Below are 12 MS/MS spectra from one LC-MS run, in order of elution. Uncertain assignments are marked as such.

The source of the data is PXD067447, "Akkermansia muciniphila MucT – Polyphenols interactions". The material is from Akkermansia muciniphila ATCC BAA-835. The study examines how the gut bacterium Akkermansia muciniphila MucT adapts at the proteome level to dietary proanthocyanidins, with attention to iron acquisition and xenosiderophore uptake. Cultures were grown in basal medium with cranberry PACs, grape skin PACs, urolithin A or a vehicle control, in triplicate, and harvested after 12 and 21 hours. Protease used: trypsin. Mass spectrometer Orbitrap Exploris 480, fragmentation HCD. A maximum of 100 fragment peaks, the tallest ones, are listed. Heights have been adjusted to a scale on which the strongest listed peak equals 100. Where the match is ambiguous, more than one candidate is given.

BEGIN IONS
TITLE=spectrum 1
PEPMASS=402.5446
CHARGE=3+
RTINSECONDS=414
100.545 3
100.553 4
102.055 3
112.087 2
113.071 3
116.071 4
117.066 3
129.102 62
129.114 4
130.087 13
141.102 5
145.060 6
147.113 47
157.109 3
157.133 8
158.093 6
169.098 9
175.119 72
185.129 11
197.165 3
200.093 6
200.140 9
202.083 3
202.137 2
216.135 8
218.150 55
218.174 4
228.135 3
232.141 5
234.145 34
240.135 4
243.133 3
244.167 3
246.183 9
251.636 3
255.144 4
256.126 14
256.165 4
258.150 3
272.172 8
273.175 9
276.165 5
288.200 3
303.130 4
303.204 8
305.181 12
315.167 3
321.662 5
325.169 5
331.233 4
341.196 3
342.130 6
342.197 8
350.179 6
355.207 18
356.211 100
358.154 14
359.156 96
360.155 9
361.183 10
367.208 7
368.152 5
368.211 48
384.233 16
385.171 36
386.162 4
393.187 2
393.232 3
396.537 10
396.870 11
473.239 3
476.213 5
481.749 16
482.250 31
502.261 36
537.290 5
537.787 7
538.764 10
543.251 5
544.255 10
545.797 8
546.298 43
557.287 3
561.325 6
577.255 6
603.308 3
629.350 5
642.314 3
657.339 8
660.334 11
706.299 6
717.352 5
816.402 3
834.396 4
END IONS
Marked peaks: 175.119 y1 | 232.141 y2 | 361.183 y3 | 476.213 y4 | 577.255 y5 | 706.299 y6 | 834.396 y7 | 538.764 y9^2+ | 157.109 y1-18 | 158.093 y1-17 | 396.537 parent-17^3+ | 102.055 immonium E | 112.087 immonium R-17 | 129.114 immonium R | 396.870 parent-17^3+ iso1
Suggested sequence: KLEKETDEGR isolated at M+1
Est. probability: 98%
Chemical formula: C49H85N15O20; Explained intensity: 14%; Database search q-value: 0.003; Residues whose order the peaks leave open: L2-E3

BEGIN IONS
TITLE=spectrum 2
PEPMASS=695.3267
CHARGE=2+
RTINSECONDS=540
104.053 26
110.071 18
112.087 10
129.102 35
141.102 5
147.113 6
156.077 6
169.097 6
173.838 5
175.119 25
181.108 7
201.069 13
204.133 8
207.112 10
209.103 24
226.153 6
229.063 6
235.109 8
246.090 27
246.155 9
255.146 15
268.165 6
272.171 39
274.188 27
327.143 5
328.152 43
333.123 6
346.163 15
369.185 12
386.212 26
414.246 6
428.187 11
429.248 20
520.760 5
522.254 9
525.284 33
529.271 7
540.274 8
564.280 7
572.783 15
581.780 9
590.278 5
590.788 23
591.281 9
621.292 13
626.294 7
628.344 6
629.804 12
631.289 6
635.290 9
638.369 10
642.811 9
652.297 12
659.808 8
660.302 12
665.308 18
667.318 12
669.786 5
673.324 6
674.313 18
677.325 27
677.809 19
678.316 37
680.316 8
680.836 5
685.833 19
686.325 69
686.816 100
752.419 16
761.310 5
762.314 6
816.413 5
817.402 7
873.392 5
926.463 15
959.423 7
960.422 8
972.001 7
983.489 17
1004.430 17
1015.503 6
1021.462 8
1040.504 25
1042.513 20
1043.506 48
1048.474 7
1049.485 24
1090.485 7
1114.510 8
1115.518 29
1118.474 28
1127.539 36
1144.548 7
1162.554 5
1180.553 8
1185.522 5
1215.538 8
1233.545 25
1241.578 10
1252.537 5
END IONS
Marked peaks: 175.119 y1 | 272.171 y2 | 386.212 y3 | 529.271 y9^2+ | 1144.548 y10 | 572.783 y10^2+ | 629.804 y11^2+ | 246.090 b2 | 333.123 b3 | 1004.430 b9 | 1118.474 b10 | 1215.538 b11 | 255.146 y2-17 | 369.185 y3-17 | 525.284 y4-17 | 638.369 y5-17 | 752.419 y6-17 | 926.463 y7-17 | 983.489 y8-17 | 1040.504 y9-17 | 520.760 y9-17^2+ | 1127.539 y10-17 | 564.280 y10-17^2+ | 1241.578 y11-17 | 621.292 y11-17^2+ | 229.063 b2-17 | 1090.485 a10 | 686.325 parent-18^2+ | 686.816 parent-17^2+ | 104.053 immonium M | 112.087 immonium R-17
Suggested sequence: MNSGGC(pam)NIRNPR
Est. probability: 75%
Other candidates: something unlisted [25%]

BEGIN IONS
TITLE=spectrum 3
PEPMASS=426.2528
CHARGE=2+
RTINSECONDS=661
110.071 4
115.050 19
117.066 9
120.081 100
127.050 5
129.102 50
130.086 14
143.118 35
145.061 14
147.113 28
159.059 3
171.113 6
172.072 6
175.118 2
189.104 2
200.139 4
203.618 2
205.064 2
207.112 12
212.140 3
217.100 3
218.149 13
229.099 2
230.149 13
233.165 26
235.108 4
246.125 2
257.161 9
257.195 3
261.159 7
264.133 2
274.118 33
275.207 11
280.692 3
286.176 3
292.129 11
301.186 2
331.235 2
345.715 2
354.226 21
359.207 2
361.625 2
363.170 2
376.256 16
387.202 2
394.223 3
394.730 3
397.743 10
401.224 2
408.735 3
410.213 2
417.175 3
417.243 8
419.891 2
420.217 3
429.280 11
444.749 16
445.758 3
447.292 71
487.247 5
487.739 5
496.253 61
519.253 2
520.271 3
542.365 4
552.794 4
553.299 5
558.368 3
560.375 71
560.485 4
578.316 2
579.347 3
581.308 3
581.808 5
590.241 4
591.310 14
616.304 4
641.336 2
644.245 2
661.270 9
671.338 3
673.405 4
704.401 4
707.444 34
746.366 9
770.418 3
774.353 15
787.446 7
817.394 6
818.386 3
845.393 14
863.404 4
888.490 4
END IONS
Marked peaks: 147.113 y1 | 275.207 y2 | 376.256 y3 | 447.292 y4 | 560.375 y5 | 280.692 y5^2+ | 707.444 y6 | 354.226 y6^2+ | 397.743 y7^2+ | 145.061 b2 | 292.129 b3 | 129.102 y1-18 | 130.086 y1-17 | 257.195 y2-18 | 429.280 y4-18 | 542.365 y5-18 | 345.715 y6-17^2+ | 127.050 b2-18 | 274.118 b3-18 | 387.202 b4-18 | 117.066 a2 | 264.133 a3 | 417.243 parent-18^2+ | 207.112 internal SF-28 | 212.140 internal TK-18 | 230.149 internal TK | 233.165 internal FL-28 | 235.108 internal SF | 261.159 internal FL | 286.176 internal LAT | 301.186 internal ATK | 120.081 immonium F
Suggested sequence: GSFLATKK
Est. probability: 99%
Chemical formula: C39H66N10O11; Explained intensity: 62%; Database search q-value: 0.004; Residues whose order the peaks leave open: none

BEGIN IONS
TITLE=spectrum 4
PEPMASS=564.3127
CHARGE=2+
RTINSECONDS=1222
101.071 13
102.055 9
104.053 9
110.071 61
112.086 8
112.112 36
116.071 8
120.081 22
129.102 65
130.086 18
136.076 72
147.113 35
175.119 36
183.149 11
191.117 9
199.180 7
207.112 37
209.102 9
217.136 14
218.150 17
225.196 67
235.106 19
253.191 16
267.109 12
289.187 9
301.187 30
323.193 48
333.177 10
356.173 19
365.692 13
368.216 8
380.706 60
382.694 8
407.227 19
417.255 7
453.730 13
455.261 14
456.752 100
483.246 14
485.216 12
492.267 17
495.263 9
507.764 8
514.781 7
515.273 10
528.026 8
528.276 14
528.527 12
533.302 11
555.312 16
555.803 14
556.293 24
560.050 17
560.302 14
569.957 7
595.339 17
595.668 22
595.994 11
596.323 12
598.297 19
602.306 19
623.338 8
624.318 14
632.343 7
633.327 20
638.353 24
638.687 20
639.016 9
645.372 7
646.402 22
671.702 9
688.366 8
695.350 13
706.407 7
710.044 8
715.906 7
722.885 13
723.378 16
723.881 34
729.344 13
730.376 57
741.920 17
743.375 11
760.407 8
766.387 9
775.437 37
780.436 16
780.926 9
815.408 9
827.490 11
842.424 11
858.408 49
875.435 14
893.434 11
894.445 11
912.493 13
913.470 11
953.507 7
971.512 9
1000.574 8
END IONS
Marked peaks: 175.119 y1 | 645.372 y5 | 323.193 y5^2+ | 760.407 y6 | 380.706 y6^2+ | 875.435 y7 | 253.191 b2 | 368.216 b3 | 483.246 b4 | 596.323 b5 | 953.507 b8 | 515.273 y4-17 | 743.375 y6-17 | 858.408 y7-17 | 112.112 a1 | 225.196 a2 | 555.312 parent-18^2+ | 555.803 parent-17^2+ | 112.086 immonium R-17
Suggested sequence: (+26)-LIDDLNSRR
Est. probability: 65%
Other candidates: something unlisted [35%]

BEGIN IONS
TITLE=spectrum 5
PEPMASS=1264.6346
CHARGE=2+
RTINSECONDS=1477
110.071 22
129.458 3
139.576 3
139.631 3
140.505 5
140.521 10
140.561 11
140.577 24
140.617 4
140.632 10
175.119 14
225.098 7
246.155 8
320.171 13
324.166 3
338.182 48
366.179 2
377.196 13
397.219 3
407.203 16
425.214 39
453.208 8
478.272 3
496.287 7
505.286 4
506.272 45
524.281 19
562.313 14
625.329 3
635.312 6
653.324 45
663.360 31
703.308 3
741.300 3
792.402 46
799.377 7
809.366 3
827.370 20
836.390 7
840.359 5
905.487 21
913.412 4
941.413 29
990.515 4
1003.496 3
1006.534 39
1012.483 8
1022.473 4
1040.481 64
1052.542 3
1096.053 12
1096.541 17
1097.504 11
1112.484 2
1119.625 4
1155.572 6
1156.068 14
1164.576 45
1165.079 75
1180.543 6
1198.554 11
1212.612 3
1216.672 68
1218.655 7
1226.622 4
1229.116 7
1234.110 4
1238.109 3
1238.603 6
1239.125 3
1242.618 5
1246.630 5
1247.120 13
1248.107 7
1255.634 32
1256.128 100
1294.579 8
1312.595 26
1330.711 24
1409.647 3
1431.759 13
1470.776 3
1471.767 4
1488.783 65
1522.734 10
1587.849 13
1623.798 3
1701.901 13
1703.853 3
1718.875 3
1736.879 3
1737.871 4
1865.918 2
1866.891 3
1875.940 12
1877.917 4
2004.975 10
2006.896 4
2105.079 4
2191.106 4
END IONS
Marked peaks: 175.119 y1 | 246.155 y2 | 377.196 y3 | 505.286 y4 | 562.313 y5 | 663.360 y6 | 792.402 y7 | 905.487 y8 | 1006.534 y9 | 1119.625 y10 | 1216.672 y11 | 1330.711 y12 | 1431.759 y13 | 1488.783 y14 | 1587.849 y15 | 1701.901 y16 | 1875.940 y17 | 2004.975 y18 | 1096.053 y20^2+ | 1164.576 y21^2+ | 338.182 b3 | 425.214 b4 | 524.281 b5 | 653.324 b6 | 827.370 b7 | 941.413 b8 | 1040.481 b9 | 1097.504 b10 | 1198.554 b11 | 1312.595 b12 | 1409.647 b13 | 1522.734 b14 | 1865.918 b17 | 1012.483 b19^2+ | 1470.776 y14-18 | 1471.767 y14-17 | 1155.572 y21-18^2+ | 1156.068 y21-17^2+ | 1212.612 y22-17^2+ | 320.171 b3-18 | 407.203 b4-18 | 506.272 b5-18 | 635.312 b6-18 | 809.366 b7-18 | 1022.473 b9-18 | 1180.543 b11-18 | 1294.579 b12-18 | 397.219 a4 | 496.287 a5 | 625.329 a6 | 799.377 a7 | 1255.634 parent-18^2+ | 1256.128 parent-17^2+ | 225.098 internal HS | 324.166 internal HSV | 453.208 internal HSVE | 110.071 immonium H | 1165.079 y21^2+ iso1
Suggested sequence: SIHSVEC(pam)NVGTNPITIETGKMAR
Est. probability: 90%
Chemical formula: C105H178N32O36S2; Explained intensity: 84%; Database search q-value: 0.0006; Residues whose order the peaks leave open: S1-I2

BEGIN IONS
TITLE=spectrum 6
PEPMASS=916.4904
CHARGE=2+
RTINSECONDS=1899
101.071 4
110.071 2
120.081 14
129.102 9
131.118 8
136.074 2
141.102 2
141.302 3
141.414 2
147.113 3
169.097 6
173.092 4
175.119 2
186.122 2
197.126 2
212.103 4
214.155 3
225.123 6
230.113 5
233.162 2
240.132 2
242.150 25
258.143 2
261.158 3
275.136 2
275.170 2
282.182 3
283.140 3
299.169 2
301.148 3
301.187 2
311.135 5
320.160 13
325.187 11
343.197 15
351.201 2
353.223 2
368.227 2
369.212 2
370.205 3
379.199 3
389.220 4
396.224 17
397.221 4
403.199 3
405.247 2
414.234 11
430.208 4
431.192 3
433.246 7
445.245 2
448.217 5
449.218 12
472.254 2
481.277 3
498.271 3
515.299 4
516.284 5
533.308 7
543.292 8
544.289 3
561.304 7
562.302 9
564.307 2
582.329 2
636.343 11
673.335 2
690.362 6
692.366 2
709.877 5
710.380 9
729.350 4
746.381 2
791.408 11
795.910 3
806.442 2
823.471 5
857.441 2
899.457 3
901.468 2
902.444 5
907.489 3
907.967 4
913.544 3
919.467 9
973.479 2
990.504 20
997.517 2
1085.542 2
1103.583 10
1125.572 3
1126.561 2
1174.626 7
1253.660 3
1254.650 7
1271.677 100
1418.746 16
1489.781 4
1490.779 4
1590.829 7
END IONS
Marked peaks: 147.113 y1 | 275.170 y2 | 449.218 y3 | 562.302 y4 | 690.362 y5 | 791.408 y6 | 919.467 y7 | 990.504 y8 | 1103.583 y9 | 1174.626 y10 | 1271.677 y11 | 636.343 y11^2+ | 1418.746 y12 | 709.877 y12^2+ | 1489.781 y13 | 1590.829 y14 | 242.150 b2 | 343.197 b3 | 414.234 b4 | 561.304 b5 | 129.102 y1-18 | 258.143 y2-17 | 544.289 y4-18 | 673.335 y5-17 | 902.444 y7-17 | 973.479 y8-17 | 1254.650 y11-17 | 225.123 b2-17 | 325.187 b3-18 | 396.224 b4-18 | 543.292 b5-18 | 1253.660 b12-17 | 214.155 a2 | 533.308 a5 | 907.489 parent-18^2+ | 141.102 internal PA-28 | 169.097 internal PA | 173.092 internal TA | 212.103 internal QT-18 | 230.113 internal QT | 282.182 internal PAL | 283.140 internal QTA-18 | 301.148 internal QTA | 320.160 internal TAF | 448.217 internal QTAF | 481.277 internal PALAQ | 582.329 internal PALAQT | 101.071 immonium Q | 120.081 immonium F | 710.380 y12^2+ iso1 | 1490.779 y13 iso1
Suggested sequence: LQTAFPALAQTQLC(pam)QK
Est. probability: 90%
Chemical formula: C81H134N22O24S; Explained intensity: 77%; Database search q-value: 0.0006; Residues whose order the peaks leave open: L1-Q2

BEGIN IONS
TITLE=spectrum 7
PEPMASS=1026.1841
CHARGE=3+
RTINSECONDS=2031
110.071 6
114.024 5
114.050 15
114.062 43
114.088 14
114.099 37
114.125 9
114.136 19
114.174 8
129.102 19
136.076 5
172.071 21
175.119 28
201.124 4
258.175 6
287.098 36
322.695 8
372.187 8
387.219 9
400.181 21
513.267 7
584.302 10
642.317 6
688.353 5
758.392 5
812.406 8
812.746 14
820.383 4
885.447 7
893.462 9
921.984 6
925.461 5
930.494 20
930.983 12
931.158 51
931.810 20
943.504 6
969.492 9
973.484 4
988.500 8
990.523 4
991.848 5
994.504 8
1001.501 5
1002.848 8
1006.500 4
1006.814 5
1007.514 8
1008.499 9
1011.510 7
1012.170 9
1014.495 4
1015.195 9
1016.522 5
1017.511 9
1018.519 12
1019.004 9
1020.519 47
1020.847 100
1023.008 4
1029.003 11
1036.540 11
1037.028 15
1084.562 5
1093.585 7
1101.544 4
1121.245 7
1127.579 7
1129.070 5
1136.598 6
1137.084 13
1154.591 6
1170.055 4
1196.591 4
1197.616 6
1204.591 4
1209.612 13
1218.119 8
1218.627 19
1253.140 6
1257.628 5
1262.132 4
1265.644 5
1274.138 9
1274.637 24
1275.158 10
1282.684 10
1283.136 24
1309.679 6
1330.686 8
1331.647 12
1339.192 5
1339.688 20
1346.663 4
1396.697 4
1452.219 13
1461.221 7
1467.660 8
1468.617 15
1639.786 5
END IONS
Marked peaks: 175.119 y1 | 258.175 y4^2+ | 322.695 y5^2+ | 387.219 y6^2+ | 688.353 y11^2+ | 930.494 y15^2+ | 1036.540 y17^2+ | 1136.598 y19^2+ | 1218.119 y20^2+ | 1339.192 y22^2+ | 172.071 b2 | 287.098 b3 | 400.181 b4 | 513.267 b5 | 642.317 b6 | 885.447 y7-17 | 1084.562 y9-18 | 921.984 y15-17^2+ | 1127.579 y19-18^2+ | 1209.612 y20-17^2+ | 1274.138 y21-17^2+ | 1330.686 y22-17^2+ | 372.187 a4 | 1020.519 parent-17^3+ | 136.076 immonium Y | 1020.847 parent-17^3+ iso1 | 1218.627 y20^2+ iso1 | 1274.637 y21-17^2+ iso1
Suggested sequence: NGDIIEYSIPDRTLNVC(pam)LSEEEIARR
Est. probability: 70%
Other candidates: something unlisted [30%]

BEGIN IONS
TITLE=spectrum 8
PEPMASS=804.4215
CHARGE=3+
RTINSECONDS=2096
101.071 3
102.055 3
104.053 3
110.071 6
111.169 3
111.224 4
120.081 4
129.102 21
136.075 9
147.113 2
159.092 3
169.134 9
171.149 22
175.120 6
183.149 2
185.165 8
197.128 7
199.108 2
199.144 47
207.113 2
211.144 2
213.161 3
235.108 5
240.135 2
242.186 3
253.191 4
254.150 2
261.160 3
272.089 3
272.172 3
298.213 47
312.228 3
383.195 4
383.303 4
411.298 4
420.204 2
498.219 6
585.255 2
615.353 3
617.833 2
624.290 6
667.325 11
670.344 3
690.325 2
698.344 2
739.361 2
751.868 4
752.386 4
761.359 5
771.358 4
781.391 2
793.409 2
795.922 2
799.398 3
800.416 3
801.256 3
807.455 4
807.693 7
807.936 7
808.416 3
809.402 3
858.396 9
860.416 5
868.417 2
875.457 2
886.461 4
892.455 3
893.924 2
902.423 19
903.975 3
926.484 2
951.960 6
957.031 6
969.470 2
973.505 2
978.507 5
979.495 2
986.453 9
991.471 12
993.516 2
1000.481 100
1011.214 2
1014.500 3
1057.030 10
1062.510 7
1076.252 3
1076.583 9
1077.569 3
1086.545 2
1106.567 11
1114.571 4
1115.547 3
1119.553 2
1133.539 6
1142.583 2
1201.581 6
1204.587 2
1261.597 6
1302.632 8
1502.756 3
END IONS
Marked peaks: 175.120 y1 | 420.204 y3 | 624.290 y5 | 771.358 y6 | 858.396 y7 | 986.453 y8 | 1201.581 y10 | 1302.632 y11 | 1502.756 y13 | 751.868 y13^2+ | 809.402 y14^2+ | 902.423 y16^2+ | 951.960 y17^2+ | 1000.481 y18^2+ | 1057.030 y19^2+ | 1106.567 y20^2+ | 199.144 b2 | 298.213 b3 | 411.298 b4 | 893.924 y16-17^2+ | 991.471 y18-18^2+ | 171.149 a2 | 383.303 a4 | 169.134 internal PV-28 | 183.149 internal IP-28 | 185.165 internal VI-28 | 197.128 internal PV | 207.113 internal SF-28 | 211.144 internal IP | 213.161 internal VI | 235.108 internal SF | 254.150 internal PVG | 312.228 internal VVI | 383.195 internal PVGE | 498.219 internal PVGED | 585.255 internal PVGEDS | 101.071 immonium Q | 102.055 immonium E | 104.053 immonium M | 120.081 immonium F
Suggested sequence: VVVIPVGEDSLTSKQSFGFMNR isolated at M+1
Est. probability: 99%
Chemical formula: C107H172N28O33S; Explained intensity: 64%; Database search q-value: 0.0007; Residues whose order the peaks leave open: G7-E8, S10-L11, S13-K14, G18-F19, M20-N21

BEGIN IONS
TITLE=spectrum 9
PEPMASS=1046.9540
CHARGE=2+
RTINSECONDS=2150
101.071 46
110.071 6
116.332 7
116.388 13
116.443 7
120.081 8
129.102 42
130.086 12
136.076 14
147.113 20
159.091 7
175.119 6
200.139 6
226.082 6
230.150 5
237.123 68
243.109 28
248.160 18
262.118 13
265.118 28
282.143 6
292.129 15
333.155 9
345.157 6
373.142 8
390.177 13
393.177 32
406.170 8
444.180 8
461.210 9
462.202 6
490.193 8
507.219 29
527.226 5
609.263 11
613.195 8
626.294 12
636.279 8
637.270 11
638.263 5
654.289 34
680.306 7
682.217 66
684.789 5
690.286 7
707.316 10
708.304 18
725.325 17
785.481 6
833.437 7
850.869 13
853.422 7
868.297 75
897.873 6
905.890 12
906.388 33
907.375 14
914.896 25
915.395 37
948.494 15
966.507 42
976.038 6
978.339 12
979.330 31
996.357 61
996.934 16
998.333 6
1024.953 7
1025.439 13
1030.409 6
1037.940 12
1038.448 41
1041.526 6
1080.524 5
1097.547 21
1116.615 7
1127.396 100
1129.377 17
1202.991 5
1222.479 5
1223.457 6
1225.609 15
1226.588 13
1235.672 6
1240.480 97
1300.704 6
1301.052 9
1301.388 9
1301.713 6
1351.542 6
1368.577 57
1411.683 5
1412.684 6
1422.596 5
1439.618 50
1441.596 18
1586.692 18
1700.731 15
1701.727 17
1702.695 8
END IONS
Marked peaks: 147.113 y1 | 230.150 y2 | 333.155 y3 | 868.297 y7 | 996.357 y8 | 1127.396 y9 | 1240.480 y10 | 1368.577 y11 | 684.789 y11^2+ | 1439.618 y12 | 1586.692 y13 | 1700.731 y14 | 850.869 y14^2+ | 914.896 y15^2+ | 265.118 b2 | 393.177 b3 | 507.219 b4 | 654.289 b5 | 725.325 b6 | 853.422 b7 | 966.507 b8 | 1097.547 b9 | 1225.609 b10 | 129.102 y1-18 | 130.086 y1-17 | 978.339 y8-18 | 979.330 y8-17 | 1222.479 y10-18 | 1223.457 y10-17 | 1351.542 y11-17 | 1422.596 y12-17 | 905.890 y15-18^2+ | 906.388 y15-17^2+ | 490.193 b4-17 | 636.279 b5-18 | 707.316 b6-18 | 708.304 b6-17 | 948.494 b8-18 | 1080.524 b9-17 | 237.123 a2 | 626.294 a5 | 1037.940 parent-18^2+ | 1038.448 parent-17^2+ | 200.139 internal AK | 243.109 internal QN | 262.118 internal NF | 292.129 internal YQ | 390.177 internal QNF | 406.170 internal YQN | 101.071 immonium Q | 120.081 immonium F | 136.076 immonium Y | 159.091 immonium W | 915.395 y15^2+ iso1 | 1701.727 y14 iso1
Suggested sequence: TYQNFAKLMQW(ox)CDDCT(-h2o)K
Est. probability: 90%
Chemical formula: C91H133N23O28S3; Explained intensity: 76%; Residues whose order the peaks leave open: T1-Y2, W11-D14

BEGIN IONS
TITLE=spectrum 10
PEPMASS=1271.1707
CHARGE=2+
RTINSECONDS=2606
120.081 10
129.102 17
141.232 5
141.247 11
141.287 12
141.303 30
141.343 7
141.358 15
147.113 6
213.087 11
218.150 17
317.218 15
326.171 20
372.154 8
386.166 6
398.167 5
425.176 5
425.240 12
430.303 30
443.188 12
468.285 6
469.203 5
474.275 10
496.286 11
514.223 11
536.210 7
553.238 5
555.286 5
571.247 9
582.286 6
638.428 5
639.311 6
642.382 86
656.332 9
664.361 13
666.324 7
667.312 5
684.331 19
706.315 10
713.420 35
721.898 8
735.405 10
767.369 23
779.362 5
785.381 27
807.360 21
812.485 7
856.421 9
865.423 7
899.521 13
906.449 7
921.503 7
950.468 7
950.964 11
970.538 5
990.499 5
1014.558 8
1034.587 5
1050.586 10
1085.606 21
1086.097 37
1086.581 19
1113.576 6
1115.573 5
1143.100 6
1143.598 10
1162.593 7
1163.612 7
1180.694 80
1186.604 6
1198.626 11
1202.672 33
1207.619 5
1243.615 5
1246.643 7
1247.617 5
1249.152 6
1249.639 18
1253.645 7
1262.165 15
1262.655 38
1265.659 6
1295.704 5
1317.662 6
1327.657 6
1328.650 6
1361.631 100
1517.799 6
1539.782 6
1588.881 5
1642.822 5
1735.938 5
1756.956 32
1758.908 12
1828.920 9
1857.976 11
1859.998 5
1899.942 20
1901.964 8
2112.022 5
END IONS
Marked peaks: 147.113 y1 | 218.150 y2 | 317.218 y3 | 430.303 y4 | 642.382 y6 | 713.420 y7 | 812.485 y8 | 899.521 y9 | 1180.694 y12 | 1517.799 y15 | 1756.956 y18 | 1857.976 y19 | 1014.558 y21^2+ | 1085.606 y23^2+ | 1143.100 y24^2+ | 372.154 b4 | 443.188 b5 | 514.223 b6 | 571.247 b7 | 684.331 b8 | 785.381 b9 | 1361.631 b15 | 1642.822 b18 | 1828.920 b20 | 1899.942 b21 | 2112.022 b23 | 129.102 y1-18 | 1198.626 y25-17^2+ | 425.176 b5-18 | 553.238 b7-18 | 666.324 b8-18 | 667.312 b8-17 | 767.369 b9-18 | 656.332 a8 | 1262.165 parent-18^2+ | 1262.655 parent-17^2+ | 213.087 internal PD | 326.171 internal PDL | 386.166 internal QDAA | 425.240 internal PDLV | 468.285 internal PLASV | 1143.598 y24^2+ iso1
Suggested sequence: AGQDAAGLTPAASLDPLASVAPDLVAK plus a sodium ion in place of a proton (+21.982 Da), site not determined
Est. probability: 90%

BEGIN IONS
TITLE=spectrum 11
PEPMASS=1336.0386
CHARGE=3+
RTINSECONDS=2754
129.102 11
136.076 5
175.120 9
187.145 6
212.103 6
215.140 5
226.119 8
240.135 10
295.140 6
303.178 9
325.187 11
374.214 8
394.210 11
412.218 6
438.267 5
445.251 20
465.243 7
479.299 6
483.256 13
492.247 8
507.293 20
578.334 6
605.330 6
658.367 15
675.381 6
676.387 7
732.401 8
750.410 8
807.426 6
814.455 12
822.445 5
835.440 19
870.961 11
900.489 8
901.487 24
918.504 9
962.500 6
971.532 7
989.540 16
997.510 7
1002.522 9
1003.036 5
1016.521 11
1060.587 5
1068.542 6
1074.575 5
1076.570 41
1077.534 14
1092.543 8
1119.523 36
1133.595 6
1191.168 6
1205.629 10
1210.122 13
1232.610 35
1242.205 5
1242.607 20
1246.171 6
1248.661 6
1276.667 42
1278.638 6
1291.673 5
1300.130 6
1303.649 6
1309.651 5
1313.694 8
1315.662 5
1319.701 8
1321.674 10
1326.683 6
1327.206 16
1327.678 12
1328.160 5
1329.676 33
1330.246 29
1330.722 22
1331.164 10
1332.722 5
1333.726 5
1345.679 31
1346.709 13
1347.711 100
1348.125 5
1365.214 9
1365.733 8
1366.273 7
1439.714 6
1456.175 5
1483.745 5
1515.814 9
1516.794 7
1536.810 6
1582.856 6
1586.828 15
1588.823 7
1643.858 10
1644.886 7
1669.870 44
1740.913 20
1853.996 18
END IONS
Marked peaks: 175.120 y1 | 303.178 y2 | 374.214 y3 | 445.251 y4 | 658.367 y6 | 814.455 y8 | 901.487 y9 | 1016.521 y10 | 1119.523 y11 | 1232.610 y12 | 1345.679 y13 | 1669.870 y16 | 835.440 y16^2+ | 1076.570 y22^2+ | 1365.214 y29^2+ | 215.140 b2 | 492.247 b4 | 605.330 b5 | 1092.543 b9 | 1205.629 b10 | 1276.667 b11 | 1347.711 b12 | 1515.814 b14 | 1586.828 b15 | 1643.858 b16 | 822.445 b16^2+ | 1740.913 b17 | 870.961 b17^2+ | 1853.996 b18 | 1330.722 b27^2+ | 1327.678 y13-18 | 918.504 b18-18^2+ | 1003.036 b20-17^2+ | 1074.575 b22-18^2+ | 187.145 a2 | 212.103 internal PN | 226.119 internal AGP | 240.135 internal AAP | 325.187 internal PNI | 394.210 internal PAAGP | 412.218 internal PAGSV | 483.256 internal PAGSVA | 507.293 internal PAAGPL | 136.076 immonium Y
Suggested sequence: TIYNIAMERLAAPAAGPLPAGSVAPNILLCDSGVNVAAQR isolated at M+1
Est. probability: 99%
Chemical formula: C175H290N50O53S2; Explained intensity: 61%; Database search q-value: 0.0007; Residues whose order the peaks leave open: T1-I2, Y3-N4, A6-R9, P13-A14, P19-A24, P25-I27, G33-V34, N35-V36

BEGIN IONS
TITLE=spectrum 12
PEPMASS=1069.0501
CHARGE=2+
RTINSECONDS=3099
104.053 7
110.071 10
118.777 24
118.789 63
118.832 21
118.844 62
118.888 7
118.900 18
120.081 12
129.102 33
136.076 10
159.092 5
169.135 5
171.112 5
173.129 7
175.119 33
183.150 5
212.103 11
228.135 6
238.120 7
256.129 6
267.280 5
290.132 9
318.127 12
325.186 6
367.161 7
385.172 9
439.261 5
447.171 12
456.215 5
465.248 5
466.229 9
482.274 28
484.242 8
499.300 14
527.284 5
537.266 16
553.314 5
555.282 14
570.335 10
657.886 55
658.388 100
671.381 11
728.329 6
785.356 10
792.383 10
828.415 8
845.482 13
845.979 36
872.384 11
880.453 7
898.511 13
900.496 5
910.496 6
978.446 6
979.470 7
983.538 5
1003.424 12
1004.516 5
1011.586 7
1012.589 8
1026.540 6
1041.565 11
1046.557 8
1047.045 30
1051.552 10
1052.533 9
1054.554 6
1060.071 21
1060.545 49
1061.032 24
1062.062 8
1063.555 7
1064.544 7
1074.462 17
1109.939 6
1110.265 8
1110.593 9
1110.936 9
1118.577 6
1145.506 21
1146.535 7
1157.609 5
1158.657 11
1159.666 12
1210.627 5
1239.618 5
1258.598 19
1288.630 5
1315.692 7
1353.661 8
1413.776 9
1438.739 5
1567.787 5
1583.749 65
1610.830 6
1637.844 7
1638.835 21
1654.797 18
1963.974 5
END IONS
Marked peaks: 175.119 y1 | 499.300 y4 | 570.335 y5 | 671.381 y6 | 898.511 y8 | 1011.586 y9 | 1158.657 y10 | 657.886 y11^2+ | 845.482 y14^2+ | 318.127 b2 | 447.171 b3 | 978.446 b7 | 1637.844 b13 | 482.274 y4-17 | 553.314 y5-17 | 290.132 a2 | 104.053 immonium M | 120.081 immonium F | 159.092 immonium W | 658.388 y11^2+ iso1 | 845.979 y14^2+ iso1 | 1012.589 y9 iso1 | 1159.666 y10 iso1 | 1638.835 b13 iso1
Suggested sequence: MWEFLDRFINITAPNIR isolated at M+1
Est. probability: 25%
Other candidates: MWEFLDRFIN(deam)ITAPNIR [10%]; something unlisted [65%]